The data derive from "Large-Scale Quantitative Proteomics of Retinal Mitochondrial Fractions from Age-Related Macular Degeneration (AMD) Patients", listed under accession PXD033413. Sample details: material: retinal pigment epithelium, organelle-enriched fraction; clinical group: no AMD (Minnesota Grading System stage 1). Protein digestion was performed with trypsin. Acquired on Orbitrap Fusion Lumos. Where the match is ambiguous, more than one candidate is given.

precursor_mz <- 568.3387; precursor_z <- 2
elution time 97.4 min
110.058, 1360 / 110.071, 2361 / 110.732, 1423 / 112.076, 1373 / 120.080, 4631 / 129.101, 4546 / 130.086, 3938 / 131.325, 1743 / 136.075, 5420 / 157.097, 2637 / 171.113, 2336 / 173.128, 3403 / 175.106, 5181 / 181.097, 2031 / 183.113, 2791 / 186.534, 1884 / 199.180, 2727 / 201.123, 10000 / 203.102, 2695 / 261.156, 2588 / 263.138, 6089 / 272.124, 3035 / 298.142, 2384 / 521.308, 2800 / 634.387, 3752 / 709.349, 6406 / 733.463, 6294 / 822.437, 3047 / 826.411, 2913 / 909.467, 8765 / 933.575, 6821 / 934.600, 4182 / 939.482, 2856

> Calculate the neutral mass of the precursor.
First m/z − 1.00728, then × 2: 1134.663 Da.

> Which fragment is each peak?
y2 = 261.156; y4 = 521.308; y5 = 634.387; y6 = 733.463; y8 = 933.575; b2 = 203.102; y1-H2O = 129.101; y1-NH3 = 130.086; b3-H2O = 272.124; a2 = 175.106; Imm-F = 120.080

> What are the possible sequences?
  TTSIVLFLNK (confidence 0.99)

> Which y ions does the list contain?
y2, y4, y5, y6 and y8.

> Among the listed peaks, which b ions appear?
b2.

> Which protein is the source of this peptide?
Guanine nucleotide-binding protein G(t) subunit alpha-1 (GNAT1, P11488), residues 257 to 266 (not unique: other genes encoding it, 1).

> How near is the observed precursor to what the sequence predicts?
The theoretical m/z is 568.3397, which gives an error of -1.8 ppm.